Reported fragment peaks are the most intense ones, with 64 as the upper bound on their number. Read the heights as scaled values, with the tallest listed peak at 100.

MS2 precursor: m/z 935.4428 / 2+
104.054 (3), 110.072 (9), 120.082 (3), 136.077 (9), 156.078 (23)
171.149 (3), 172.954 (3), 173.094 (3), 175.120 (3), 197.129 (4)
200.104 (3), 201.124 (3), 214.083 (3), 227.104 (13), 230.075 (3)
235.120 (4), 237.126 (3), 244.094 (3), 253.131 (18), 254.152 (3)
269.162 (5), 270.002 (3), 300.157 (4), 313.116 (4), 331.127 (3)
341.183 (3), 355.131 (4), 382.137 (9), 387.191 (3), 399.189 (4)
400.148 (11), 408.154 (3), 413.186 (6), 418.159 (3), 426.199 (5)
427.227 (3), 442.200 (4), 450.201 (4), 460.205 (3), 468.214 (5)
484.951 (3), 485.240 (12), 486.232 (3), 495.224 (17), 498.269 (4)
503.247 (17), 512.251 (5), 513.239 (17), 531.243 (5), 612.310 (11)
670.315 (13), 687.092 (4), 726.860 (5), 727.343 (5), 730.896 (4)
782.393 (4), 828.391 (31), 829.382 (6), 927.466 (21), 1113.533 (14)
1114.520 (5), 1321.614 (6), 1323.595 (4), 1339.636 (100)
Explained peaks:
y_1 +H	156.078
y_2 +L	269.162
y_4 +GT	427.227
y_5 +A	498.269
y_6 +N	612.310
y_7 +D	727.343
y_8 +T	828.391
y_9 +V	927.466
y_10 +W	1113.533
y_12 +PE	1339.636
y_12(2+)	670.315
y_13(2+) +L	726.860
b_3 +ADG	244.094
b_4 +S	331.127
b_5 +S	418.159
b_6 +L	531.243
y_12-H2O	1321.614
b_4-H2O	313.116
b_5-H2O	400.148
b_6-H2O	513.239
a_6	503.247
int SL	201.124
int PE	227.104
int PEW	413.186
int PEWV	512.251
immonium H	110.072
Candidate peptides:
#1 ADGSSLPEWVTDNAGTLH (99%)
Mods: none
Error: +9.1 ppm
Matched intensity: 65%
Backbone bonds with an ion: 13 of 17
Source protein: Inactive tyrosine-protein kinase 7 (PTK7, Q13308)
Taxon: Homo sapiens
Observed mass: 1868.871 Da
Residues whose order the peaks leave open: A1-G3, P7-E8, G15-T16

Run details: The sample was taken from Homo sapiens. Proteomic profiling of purified human hepatocytes and the HepG2 hepatoma cell line. Runs appear to include lysate (L) and trypsin-digest (T) preparations across several sample batches. The sample: method: Q Exactive, LC-MS/MS. The technique used to fragment the peptides was HCD.